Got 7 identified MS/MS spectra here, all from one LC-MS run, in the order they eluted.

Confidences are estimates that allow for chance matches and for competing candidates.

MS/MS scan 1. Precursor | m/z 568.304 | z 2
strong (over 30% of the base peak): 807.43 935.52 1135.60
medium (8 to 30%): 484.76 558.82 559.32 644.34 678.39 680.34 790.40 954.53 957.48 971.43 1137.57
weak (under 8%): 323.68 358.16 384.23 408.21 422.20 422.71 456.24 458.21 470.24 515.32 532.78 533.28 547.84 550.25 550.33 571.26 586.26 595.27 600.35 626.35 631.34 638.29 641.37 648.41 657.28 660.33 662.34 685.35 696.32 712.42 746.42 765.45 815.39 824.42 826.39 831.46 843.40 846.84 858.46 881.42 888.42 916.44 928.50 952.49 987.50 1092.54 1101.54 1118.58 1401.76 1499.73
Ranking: {"AEKEQVIRY": "99%"}
Protein: Leucine zipper putative tumor suppressor 2 (LZTS2, Q9BRK4)
Residues: 605-613
Protein's organism: Homo sapiens
Precursor neutral mass: 1134.593 Da
Order not fixed by the main ion series: I7-R8
Fragment matches: {"550.33": "y4", "678.39": "y5", "807.43": "y6", "935.52": "y7", "532.78": "y8^2+", "458.21": "b4", "586.26": "b5", "685.35": "b6", "954.53": "b8", "790.40": "y6-17", "1135.60": "p"}

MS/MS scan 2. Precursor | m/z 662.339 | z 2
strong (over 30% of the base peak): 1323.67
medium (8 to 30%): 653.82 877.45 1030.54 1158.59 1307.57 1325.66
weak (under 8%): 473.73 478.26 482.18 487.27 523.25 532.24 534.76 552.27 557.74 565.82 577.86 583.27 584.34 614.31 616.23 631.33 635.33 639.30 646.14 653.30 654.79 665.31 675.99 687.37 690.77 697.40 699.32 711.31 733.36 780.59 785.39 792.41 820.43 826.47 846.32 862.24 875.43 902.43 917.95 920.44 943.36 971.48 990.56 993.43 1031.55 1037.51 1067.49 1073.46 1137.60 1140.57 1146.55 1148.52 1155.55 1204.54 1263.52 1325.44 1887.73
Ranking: {"GEFLGNRQKQF": "99%"}
Precursor neutral mass: 1322.663 Da
Order not fixed by the main ion series: G1-E2, N6-Q8
Fragment matches: {"820.43": "y6", "877.45": "y7", "990.56": "y8", "1137.60": "y9", "902.43": "b8", "1030.54": "b9", "1158.59": "b10", "487.27": "y8-17^2+", "1140.57": "b10-18", "653.82": "p-17^2+", "1323.67": "p", "1031.55": "b9 isotope"}

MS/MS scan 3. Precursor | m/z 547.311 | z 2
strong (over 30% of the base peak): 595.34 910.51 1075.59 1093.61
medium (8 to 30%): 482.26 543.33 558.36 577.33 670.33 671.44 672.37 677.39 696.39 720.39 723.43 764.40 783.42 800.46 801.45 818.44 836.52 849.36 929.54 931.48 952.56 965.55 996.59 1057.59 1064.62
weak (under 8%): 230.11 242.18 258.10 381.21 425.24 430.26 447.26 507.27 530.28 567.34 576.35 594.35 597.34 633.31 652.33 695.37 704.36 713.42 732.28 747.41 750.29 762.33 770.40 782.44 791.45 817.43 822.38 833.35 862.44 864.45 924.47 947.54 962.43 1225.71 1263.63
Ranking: {"QEIKITSKF": "99%"}
Protein: Oxysterol-binding protein 1 (OSBP, P22059)
Residues: 541-549
Protein's organism: Homo sapiens
Precursor neutral mass: 1092.607 Da
Order not fixed by the main ion series: K8-F9
Fragment matches: {"381.21": "y3", "482.26": "y4", "595.34": "y5", "723.43": "y6", "836.52": "y7", "965.55": "y8", "258.10": "b2", "713.42": "b6", "800.46": "b7", "577.33": "y5-18", "947.54": "y8-18", "594.35": "b5-18", "696.39": "b6-17", "782.44": "b7-18", "783.42": "b7-17", "910.51": "b8-18", "230.11": "a2", "1093.61": "p", "430.26": "KITS internal"}

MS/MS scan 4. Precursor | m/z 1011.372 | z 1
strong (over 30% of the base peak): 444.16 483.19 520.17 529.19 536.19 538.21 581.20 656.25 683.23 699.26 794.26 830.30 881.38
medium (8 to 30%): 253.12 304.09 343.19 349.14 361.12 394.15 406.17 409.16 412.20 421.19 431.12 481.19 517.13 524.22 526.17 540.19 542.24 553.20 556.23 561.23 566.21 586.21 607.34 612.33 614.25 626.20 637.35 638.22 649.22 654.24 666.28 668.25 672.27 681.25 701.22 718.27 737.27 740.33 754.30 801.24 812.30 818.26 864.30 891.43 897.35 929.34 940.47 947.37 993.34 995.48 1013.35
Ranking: {"YFGDTDMY": "98%"}
Protein: DnaJ homolog subfamily B member 12 (DNAJB12, Q9NXW2)
Residues: 345-352
Protein's organism: Homo sapiens
Precursor neutral mass: 1010.365 Da
Order not fixed by the main ion series: Y1-F2, G3-D4, T5-D6
Fragment matches: {"529.19": "y4", "701.22": "y6", "483.19": "b4", "699.26": "b6", "830.30": "b7", "626.20": "y5-18", "683.23": "y6-18", "566.21": "b5-18", "681.25": "b6-18", "812.30": "b7-18", "993.34": "p-18"}

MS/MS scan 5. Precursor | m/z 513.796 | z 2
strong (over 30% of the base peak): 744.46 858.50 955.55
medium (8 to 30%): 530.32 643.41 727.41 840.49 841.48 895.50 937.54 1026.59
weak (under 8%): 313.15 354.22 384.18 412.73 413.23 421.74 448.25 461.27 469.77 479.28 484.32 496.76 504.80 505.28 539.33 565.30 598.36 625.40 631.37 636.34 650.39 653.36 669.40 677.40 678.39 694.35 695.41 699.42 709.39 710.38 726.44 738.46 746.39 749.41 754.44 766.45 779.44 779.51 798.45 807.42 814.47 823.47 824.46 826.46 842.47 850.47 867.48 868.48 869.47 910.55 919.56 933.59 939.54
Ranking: {"APNTLRLEI": "99%"}
Protein: Sialoadhesin (SIGLEC1, Q9BZZ2)
Residues: 1046-1054
Protein's organism: Homo sapiens
Precursor neutral mass: 1025.577 Da
Order not fixed by the main ion series: none
Fragment matches: {"530.32": "y4", "643.41": "y5", "744.46": "y6", "858.50": "y7", "955.55": "y8", "384.18": "b4", "653.36": "b6", "766.45": "b7", "895.50": "b8", "448.25": "b8^2+", "625.40": "y5-18", "726.44": "y6-18", "840.49": "y7-18", "841.48": "y7-17", "937.54": "y8-18", "469.77": "y8-17^2+", "636.34": "b6-17", "749.41": "b7-17", "738.46": "a7", "504.80": "p-18^2+", "505.28": "p-17^2+", "1026.59": "p", "313.15": "PNT internal", "484.32": "TLRL internal", "695.41": "PNTLRL internal", "842.47": "y7-17 isotope"}

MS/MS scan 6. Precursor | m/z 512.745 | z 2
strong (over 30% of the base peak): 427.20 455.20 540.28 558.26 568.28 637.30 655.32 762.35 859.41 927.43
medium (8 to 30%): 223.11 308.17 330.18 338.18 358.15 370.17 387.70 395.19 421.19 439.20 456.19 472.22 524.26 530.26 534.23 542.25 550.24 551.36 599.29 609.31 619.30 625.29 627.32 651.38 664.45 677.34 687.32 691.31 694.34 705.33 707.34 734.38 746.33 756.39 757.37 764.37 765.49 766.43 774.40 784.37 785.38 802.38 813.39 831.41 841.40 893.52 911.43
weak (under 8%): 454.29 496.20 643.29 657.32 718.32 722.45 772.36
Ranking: {"PYGHLSFGF": "99%"}
Protein: Macrosialin (CD68, P34810)
Residues: 219-227
Protein's organism: Homo sapiens
Precursor neutral mass: 1023.475 Da
Order not fixed by the main ion series: none
Fragment matches: {"223.11": "y2", "370.17": "y3", "707.34": "y6", "764.37": "y7", "927.43": "y8", "455.20": "b4", "568.28": "b5", "655.32": "b6", "802.38": "b7", "859.41": "b8", "439.20": "y4-18", "637.30": "b6-18", "784.37": "b7-18", "841.40": "b8-18", "421.19": "b8-18^2+", "427.20": "a4", "540.28": "a5", "627.32": "a6", "774.40": "a7", "831.41": "a8", "308.17": "GHL internal", "338.18": "HLS internal", "358.15": "YGH internal"}

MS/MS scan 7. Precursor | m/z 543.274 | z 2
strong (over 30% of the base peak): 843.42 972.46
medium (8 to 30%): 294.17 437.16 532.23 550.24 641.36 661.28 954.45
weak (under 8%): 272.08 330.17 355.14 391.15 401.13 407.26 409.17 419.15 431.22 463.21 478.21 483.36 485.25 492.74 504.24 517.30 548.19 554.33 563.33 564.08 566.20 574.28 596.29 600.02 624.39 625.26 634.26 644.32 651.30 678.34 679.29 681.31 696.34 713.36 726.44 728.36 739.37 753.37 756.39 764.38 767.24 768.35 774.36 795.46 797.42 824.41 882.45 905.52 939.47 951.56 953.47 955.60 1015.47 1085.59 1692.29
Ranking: {"LESDSFLKF": "99%"}
Protein: Protein SON (SON, P18583)
Residues: 150-158
Protein's organism: Homo sapiens
Precursor neutral mass: 1084.533 Da
Order not fixed by the main ion series: K8-F9
Fragment matches: {"294.17": "y2", "407.26": "y3", "554.33": "y4", "641.36": "y5", "756.39": "y6", "843.42": "y7", "972.46": "y8", "330.17": "b3", "532.23": "b5", "679.29": "b6", "739.37": "y6-17", "954.45": "y8-18", "478.21": "y8-17^2+", "661.28": "b6-18", "774.36": "b7-18", "651.30": "a6", "437.16": "SDSF internal", "463.21": "DSFL internal"}

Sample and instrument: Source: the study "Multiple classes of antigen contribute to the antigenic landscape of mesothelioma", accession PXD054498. The sample was obtained from Homo sapiens. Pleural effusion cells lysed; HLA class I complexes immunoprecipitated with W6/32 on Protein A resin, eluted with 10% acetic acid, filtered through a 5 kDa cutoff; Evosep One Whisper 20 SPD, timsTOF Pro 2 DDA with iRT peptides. The sample: material: pleural effusion cells; clinical group: epithelioid malignant pleural mesothelioma; extract: HLA class I peptides (W6/32 immunoprecipitation). Digestion: none; peptides measured without protease treatment. Instrument for these spectra: Bruker Daltonics timsTOF series.